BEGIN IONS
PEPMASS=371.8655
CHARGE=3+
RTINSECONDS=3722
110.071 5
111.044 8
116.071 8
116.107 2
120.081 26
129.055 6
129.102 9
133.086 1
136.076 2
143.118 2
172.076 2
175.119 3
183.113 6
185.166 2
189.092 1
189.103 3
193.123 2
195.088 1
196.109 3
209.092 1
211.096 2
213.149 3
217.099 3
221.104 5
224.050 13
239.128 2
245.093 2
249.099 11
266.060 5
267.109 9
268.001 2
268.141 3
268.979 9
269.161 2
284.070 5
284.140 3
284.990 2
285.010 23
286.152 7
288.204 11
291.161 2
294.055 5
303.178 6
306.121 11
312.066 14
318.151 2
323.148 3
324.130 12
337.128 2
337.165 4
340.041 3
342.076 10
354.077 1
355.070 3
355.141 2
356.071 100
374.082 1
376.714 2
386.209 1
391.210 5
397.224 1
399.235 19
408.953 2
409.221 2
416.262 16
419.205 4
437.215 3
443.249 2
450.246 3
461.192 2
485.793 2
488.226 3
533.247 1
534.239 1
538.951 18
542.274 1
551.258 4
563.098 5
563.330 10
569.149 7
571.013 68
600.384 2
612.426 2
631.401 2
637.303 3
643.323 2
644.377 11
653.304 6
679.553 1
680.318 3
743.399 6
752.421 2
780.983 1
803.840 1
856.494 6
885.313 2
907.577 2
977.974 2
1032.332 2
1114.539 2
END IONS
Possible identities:
1) EHGLNFQRL (confident, 99%)
Modified residues: none
Molecular formula: C49H76N16O14
Calculated mass: 1112.5727 Da
Explained intensity: 23%
Bonds covered: 6 of 8
Source protein: Phosphomevalonate kinase (PMVK, Q15126)
Taxon: Homo sapiens
Neutral mass: 1112.575 Da
Residues the ladder does not order: E1-H2, R8-L9
Annotated peaks: {"288.204": "y2", "416.262": "y3", "563.330": "y4", "267.109": "b2", "324.130": "b3", "437.215": "b4", "551.258": "b5", "399.235": "y3-NH3", "249.099": "b2-H2O", "306.121": "b3-H2O", "419.205": "b4-H2O", "533.247": "b5-H2O", "680.318": "b6-H2O", "409.221": "a4", "110.071": "imm(H)", "120.081": "imm(F)"}

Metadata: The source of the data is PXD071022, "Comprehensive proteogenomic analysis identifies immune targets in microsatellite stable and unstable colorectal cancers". Taxon: Homo sapiens. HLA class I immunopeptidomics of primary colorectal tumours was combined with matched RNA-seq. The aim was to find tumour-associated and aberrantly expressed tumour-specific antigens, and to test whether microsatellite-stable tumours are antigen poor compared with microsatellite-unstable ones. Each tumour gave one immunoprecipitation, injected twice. Experimental condition: material: primary tumor tissue (colon); clinical group: colorectal adenocarcinoma; extract: HLA class I peptides (W6/32 immunoprecipitation). Enzyme: none (no digestion step). Which instrument? Orbitrap Ascend.